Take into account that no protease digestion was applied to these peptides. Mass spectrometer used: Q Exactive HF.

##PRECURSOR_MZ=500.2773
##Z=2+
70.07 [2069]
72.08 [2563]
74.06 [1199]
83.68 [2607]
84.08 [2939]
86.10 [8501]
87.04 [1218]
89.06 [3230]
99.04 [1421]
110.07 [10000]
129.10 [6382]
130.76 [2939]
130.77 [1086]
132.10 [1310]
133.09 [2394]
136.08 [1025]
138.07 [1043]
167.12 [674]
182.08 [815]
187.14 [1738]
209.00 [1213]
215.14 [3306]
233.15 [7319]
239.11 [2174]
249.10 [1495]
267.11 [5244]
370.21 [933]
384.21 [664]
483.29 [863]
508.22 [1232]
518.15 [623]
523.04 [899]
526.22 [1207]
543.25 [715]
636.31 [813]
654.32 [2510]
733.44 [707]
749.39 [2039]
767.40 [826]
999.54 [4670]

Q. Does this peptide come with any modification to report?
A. No modification to report.

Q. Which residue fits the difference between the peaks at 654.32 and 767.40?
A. Gap: 113.08 | Match: leucine or isoleucine (L/I) | Residue mass: 113.08

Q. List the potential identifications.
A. HETGTKITI
Match confidence: 99%
Other possibilities: nothing close

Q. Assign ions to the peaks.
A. 74.06 imm T, 84.08 imm K-NH3, 86.10 imm L/I, 110.07 imm H, 132.10 y1, 215.14 y2-H2O, 233.15 y2, 239.11 a2, 249.10 b2-H2O, 267.11 b2, 384.21 b7²⁺, 508.22 b5-H2O, 526.22 b5, 636.31 b6-H2O, 654.32 b6, 733.44 y7, 749.39 b7-H2O, 767.40 b7

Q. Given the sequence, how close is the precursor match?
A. Error +0.4 ppm vs. calculated m/z 500.2771.

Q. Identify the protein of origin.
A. Insulin-like growth factor 2 mRNA-binding protein 2 (IGF2BP2, Q9Y6M1), residues 302 to 310.

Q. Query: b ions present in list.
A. b2, b5, b6 and b7.

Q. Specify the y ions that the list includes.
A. y1, y2 and y7.